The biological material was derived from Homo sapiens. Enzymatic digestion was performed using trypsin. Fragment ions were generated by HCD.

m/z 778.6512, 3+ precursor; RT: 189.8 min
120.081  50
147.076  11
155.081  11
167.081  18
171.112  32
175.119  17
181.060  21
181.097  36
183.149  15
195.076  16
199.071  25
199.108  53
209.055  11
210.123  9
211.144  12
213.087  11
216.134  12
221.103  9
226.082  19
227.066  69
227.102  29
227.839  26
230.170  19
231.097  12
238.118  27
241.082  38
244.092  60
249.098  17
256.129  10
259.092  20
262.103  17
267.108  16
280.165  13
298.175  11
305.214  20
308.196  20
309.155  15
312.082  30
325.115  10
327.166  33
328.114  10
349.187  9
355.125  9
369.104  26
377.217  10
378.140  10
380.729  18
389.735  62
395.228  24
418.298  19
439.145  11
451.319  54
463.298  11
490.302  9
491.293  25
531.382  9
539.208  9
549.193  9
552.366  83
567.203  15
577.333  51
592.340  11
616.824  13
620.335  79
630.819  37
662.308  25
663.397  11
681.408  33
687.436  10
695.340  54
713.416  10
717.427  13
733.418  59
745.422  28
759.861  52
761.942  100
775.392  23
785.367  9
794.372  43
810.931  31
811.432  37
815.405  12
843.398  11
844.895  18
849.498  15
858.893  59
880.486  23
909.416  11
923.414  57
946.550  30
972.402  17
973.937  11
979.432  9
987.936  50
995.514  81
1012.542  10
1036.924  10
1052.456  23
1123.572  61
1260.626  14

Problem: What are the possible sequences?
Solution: [TMTpro]-WELFDQHEES[Phospho]EEEEN (99%)

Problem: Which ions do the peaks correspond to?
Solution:
  995.514 b5
  620.335 b2
  1123.572 b6
  244.092 y2-H2O
  858.893 b11-H3PO4++
  733.418 b3
  923.414 b12-H3PO4++
  695.340 b8++
  759.861 b9++
  987.936 b13-H3PO4++
  120.081 F immonium
  794.372 b10-H3PO4++
  630.819 b7++
  491.293 b1
  880.486 b4
  1052.456 b14-H3PO4++
  305.214 tag ion
  262.103 y2
  972.402 b12++
  1260.626 b7
  463.298 a1
  592.340 a2
  1036.924 b13++

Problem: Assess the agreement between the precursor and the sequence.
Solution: With a calculated m/z of 778.6517, the error comes to -0.7 ppm.

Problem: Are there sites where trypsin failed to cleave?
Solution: Zero.

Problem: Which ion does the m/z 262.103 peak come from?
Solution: The annotation at m/z 262.103 is y2, which stands for the last 2 residues (EN), charge 1+.